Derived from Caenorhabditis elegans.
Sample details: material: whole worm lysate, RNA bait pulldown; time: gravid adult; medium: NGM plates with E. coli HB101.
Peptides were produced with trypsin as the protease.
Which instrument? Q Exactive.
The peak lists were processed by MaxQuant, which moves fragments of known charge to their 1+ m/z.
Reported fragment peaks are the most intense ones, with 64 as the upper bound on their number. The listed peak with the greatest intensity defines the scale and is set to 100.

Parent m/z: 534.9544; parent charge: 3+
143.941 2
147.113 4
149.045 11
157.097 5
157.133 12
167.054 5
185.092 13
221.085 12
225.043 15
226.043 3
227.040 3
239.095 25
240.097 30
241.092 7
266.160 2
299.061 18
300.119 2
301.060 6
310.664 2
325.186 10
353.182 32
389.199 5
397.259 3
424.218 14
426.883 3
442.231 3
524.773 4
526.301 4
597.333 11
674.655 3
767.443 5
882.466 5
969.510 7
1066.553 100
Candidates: {"(-17.03)-QQIAIPSDGIAEIHK": "firm"}
Mods: cyclisation to pyroglutamate on the N-terminus
Elemental formula: C71H115N19O23
Precursor error: +0.0 ppm
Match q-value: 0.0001
Precursor neutral mass: 1601.841 Da
Order not fixed by the main ion series: Q1-Q2, G9-I10, I13-H14
Annotated peaks: 147.11 is y1, 397.26 is y3, 526.30 is y4, 597.33 is y5, 767.44 is y7, 882.47 is y8, 969.51 is y9, 1066.55 is y10, 240.10 is b2, 353.18 is b3, 424.22 is b4, 266.16 is y2-H2O, 524.77 is y10-H2O++, 325.19 is a3, 157.10 is PS-CO internal, 185.09 is PS internal, 300.12 is PSD internal